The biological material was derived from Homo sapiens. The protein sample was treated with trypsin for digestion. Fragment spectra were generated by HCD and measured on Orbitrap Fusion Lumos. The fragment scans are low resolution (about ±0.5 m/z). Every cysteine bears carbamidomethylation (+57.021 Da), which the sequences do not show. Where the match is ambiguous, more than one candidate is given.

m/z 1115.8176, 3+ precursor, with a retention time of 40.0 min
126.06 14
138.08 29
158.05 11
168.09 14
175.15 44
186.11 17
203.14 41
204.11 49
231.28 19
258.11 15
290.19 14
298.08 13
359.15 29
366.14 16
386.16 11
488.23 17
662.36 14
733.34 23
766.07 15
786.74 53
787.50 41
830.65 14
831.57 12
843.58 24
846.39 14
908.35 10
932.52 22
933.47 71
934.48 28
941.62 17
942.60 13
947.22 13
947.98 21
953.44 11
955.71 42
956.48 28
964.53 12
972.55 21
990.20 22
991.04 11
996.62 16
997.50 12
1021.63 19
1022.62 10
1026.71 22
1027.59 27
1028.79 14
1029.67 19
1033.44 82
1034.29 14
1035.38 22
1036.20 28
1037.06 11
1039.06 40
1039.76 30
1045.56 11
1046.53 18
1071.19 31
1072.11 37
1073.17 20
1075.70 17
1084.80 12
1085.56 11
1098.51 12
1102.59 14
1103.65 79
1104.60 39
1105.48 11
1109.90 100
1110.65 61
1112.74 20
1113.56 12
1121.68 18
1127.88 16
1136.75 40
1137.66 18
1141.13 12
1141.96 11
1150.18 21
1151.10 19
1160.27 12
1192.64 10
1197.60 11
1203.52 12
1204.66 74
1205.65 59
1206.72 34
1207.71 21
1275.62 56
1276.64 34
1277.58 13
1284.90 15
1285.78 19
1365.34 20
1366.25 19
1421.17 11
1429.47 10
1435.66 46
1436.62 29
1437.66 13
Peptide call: MVQEQCCHSQLEELHCATGISLANEQ[Deamidated]DR isolated at M+1
Confidence in the match: 0.40
Competing matches: MVQEQCCHSQLEELHCATGISLAN[Deamidated]EQDR isolated at M+1 0.30; MVQEQCCHSQ[Deamidated]LEELHCATGISLANEQ[Deamidated]DR 0.10
From protein: Fibulin-1 (FBLN1, P23142); Position in protein: 63-90; Taxon: Homo sapiens
Peaks accounted for, taking the likeliest candidate: 1109.90 (prec-H2O³⁺) | 1103.65 (y10) | 1204.66 (y11) | 933.47 (y8) | 1205.65 (y11+i) | 1275.62 (y12) | 786.74 (y14²⁺) | 1435.66 (y13) | 175.15 (y1) | 955.71 (b15²⁺) | 203.14 (a2) | 1136.75 (y20²⁺) | 1039.06 (y26³⁺) | 1104.60 (y10+i) | 1072.11 (y27³⁺) | 1276.64 (y12+i) | 1071.19 (b17²⁺) | 359.15 (b3) | 1436.62 (y13+i) | 934.48 (y8+i) | 843.58 (y15²⁺) | 733.34 (y6) | 1035.38 (b16²⁺) | 972.55 (y17²⁺) | 1150.18 (b19²⁺) | 1365.34 (y23²⁺) | 231.28 (b2) | 1046.53 (y9) | 1121.68 (b18²⁺) | 488.23 (b4) | 766.07 (b12²⁺) | 662.36 (y5) | 846.39 (y7) | 830.65 (b13²⁺) | 290.19 (y2) | 1141.13 (b19-H2O²⁺) | 1197.60 (b20-H2O²⁺) | 908.35 (a7 or y16²⁺) | 1429.47 (y24²⁺)